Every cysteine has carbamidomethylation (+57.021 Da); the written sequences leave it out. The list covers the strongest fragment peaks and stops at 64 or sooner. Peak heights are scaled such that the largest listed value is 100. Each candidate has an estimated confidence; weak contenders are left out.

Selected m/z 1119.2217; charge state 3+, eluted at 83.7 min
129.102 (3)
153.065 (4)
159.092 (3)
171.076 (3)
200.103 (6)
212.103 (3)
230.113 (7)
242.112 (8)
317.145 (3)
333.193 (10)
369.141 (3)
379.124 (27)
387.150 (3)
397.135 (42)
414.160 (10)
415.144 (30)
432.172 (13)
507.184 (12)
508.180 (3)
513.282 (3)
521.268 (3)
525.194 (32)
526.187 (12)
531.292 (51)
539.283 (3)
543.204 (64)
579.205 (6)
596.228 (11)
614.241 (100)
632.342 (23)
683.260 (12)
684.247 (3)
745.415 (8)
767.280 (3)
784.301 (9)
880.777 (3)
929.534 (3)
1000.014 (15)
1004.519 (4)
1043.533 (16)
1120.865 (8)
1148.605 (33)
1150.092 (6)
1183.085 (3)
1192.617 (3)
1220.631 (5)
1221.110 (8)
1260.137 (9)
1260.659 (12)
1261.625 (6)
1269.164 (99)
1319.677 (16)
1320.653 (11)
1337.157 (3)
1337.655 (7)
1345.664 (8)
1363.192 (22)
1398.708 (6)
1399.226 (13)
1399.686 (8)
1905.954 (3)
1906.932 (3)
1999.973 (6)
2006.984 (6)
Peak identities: 614.241 (b(6)-17), 1269.164 (y(22)(2+)), 543.204 (b(5)-17), 531.292 (y(4)), 1148.605 (y(19)(2+)), 415.144 (b(4)-17), 632.342 (y(5)), 1363.192 (y(24)(2+)), 1319.677 (y(23)(2+)), 1043.533 (y(17)(2+)), 1000.014 (y(16)(2+)), 432.172 (b(4)), 1260.659 (y(22)-17(2+)), 333.193 (y(2)), 414.160 (b(4)-18), 1260.137 (y(22)-18(2+)), 242.112 (int(PGS)), 745.415 (y(6)), 230.113 (int(TQ)), 1398.708 (y(25)(2+)), 200.103 (int(QA)), 1220.631 (y(21)(2+)), 513.282 (y(4)-18), 212.103 (int(TQ-18)), 539.283 (int(PGSPLS)), 317.145 (int(STQ)), 929.534 (y(8)), 159.092 (W immonium), 129.102 (y(1)-18)
Proposed peptide: QDSTQASTPGSPLSPTEYERFFALLTPTWK - 0.90
Elemental formula: C152H227N37O49
Cleavages seen: 14 of 29
Source protein: Acrosin-binding protein (ACRBP, Q8NEB7)
Residues whose order the peaks leave open: Q1-T4, G10-S11, P12-L13, P15-F22, A23-L24, P27-T28, W29-K30

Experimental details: The sample was obtained from Homo sapiens. Experimental condition: material: ejaculated spermatozoa. The technique used to fragment the peptides was HCD.